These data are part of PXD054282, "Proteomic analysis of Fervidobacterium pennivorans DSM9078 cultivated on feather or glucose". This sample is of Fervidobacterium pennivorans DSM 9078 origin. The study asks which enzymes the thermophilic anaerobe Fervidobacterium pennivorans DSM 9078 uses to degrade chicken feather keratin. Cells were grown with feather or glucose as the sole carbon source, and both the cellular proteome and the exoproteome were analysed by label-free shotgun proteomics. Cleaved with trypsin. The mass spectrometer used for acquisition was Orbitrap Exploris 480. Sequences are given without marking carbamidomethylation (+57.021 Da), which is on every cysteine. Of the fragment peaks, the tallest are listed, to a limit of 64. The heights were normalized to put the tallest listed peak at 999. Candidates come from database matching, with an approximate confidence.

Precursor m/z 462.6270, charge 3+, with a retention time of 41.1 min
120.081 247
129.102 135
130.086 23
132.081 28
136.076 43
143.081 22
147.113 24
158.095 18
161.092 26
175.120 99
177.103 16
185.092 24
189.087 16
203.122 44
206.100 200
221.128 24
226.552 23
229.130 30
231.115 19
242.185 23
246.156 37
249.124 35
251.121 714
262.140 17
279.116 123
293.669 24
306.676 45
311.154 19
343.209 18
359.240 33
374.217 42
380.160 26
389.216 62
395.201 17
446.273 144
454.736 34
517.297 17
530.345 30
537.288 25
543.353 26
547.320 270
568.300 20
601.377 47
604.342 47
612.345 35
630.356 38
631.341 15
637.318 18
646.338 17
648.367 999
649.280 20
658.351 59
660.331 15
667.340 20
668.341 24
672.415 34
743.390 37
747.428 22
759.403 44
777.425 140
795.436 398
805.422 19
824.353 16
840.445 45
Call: M(ox)KVLILAAGLGKR - high, 90%
Modifications: oxidation on M1 | Elemental formula: C62H116N18O15S | Calculated monoisotopic mass: 1384.8588 Da | Mass error: +0.2 ppm | Intensity explained: 5% | Bond coverage: 4 of 12 | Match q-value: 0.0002 | Protein: Bifunctional protein GlmU (glmU, H9UBV2) | Taxon: Fervidobacterium pennivorans | Order taken from the database: M1-I5, G9-K12
Assignments: 158.095 = y(1)-NH3, 175.120 = y(1), 343.209 = y(3)-NH3, 530.345 = y(5), 601.377 = b(5), 672.415 = y(7)
Likely interfering peptide: STLKLPPEEQLK, charge 3, m/z 461.60; its peaks: 147.113 = y(1), 189.087 = b(2), 517.297 = y(4), 543.353 = b(5), 646.338 = y(5), 743.390 = y(6), 840.445 = y(7)